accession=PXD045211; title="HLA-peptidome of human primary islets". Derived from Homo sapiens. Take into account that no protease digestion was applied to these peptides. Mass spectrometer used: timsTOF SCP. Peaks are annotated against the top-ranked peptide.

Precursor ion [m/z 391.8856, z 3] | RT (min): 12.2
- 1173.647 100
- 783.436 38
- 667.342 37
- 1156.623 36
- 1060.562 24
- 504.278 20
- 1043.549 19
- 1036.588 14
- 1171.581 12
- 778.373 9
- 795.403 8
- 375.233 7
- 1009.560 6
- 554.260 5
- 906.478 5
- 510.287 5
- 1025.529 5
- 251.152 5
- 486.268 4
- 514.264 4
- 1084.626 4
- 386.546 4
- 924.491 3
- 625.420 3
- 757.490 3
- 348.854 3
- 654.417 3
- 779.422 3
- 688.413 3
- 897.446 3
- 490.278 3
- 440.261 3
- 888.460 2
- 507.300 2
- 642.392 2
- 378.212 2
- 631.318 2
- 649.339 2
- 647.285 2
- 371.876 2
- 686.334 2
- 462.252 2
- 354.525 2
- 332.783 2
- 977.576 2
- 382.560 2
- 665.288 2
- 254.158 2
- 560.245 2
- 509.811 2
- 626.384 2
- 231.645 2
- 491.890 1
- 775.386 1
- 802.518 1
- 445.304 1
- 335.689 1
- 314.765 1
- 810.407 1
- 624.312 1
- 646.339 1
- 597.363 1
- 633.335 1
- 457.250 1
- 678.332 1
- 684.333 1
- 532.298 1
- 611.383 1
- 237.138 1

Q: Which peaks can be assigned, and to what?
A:
m/z 375.233: y3
m/z 504.278: y4
m/z 667.342: y5
m/z 795.403: y6
m/z 462.252: y7++
m/z 1036.588: y8
m/z 251.152: b2
m/z 507.300: b4
m/z 254.158: b4++
m/z 335.689: b5++
m/z 486.268: y4-H2O
m/z 649.339: y5-H2O
m/z 778.373: y6-NH3
m/z 906.478: y7-NH3
m/z 510.287: y8-NH3++
m/z 490.278: b4-NH3
m/z 1025.529: b8-NH3
m/z 1173.647: prec

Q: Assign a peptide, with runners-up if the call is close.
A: HLKQYERSI
Certainty: very strong, 99%
Lower-ranked matches: none